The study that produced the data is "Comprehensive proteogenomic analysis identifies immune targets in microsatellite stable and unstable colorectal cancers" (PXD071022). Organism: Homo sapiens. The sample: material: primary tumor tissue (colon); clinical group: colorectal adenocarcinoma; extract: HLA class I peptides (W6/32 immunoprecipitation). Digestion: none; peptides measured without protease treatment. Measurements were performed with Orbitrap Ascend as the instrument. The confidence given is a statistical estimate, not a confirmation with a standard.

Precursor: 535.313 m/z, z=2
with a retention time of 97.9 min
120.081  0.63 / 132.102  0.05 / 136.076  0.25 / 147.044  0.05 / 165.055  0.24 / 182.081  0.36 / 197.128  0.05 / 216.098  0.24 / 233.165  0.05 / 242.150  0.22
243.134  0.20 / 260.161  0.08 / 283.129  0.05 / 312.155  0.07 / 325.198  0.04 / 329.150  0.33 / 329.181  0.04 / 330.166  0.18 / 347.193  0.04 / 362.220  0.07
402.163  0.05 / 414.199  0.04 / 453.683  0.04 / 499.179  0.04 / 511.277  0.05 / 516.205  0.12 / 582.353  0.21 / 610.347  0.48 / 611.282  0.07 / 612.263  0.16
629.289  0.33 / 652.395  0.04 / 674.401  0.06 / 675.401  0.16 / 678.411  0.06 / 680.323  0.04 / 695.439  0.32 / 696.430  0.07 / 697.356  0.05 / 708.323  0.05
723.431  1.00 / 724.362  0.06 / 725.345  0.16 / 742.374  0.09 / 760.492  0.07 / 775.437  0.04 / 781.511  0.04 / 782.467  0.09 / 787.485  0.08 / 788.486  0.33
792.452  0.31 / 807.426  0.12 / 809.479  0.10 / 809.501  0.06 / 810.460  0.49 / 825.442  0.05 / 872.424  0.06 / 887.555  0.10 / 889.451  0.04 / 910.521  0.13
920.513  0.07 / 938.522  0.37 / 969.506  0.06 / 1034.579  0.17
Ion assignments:
132.102  y1
242.150  y2-H2O
243.134  y2-NH3
260.161  y2
325.198  b3
329.181  y3-H2O
330.166  y3-NH3
347.193  y3
362.220  b6^2
511.277  b4
582.353  a5
610.347  b5
652.395  int PRWVL
695.439  a6
723.431  b6
782.467  a7
792.452  b7-H2O
810.460  b7
910.521  a8
920.513  b8-H2O
938.522  b8
Top candidate: APRWVLSQL
Estimated confidence: 99%
Theoretical neutral mass: 1068.6080 Da
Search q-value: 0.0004
Stretches of unproven order: A1-R3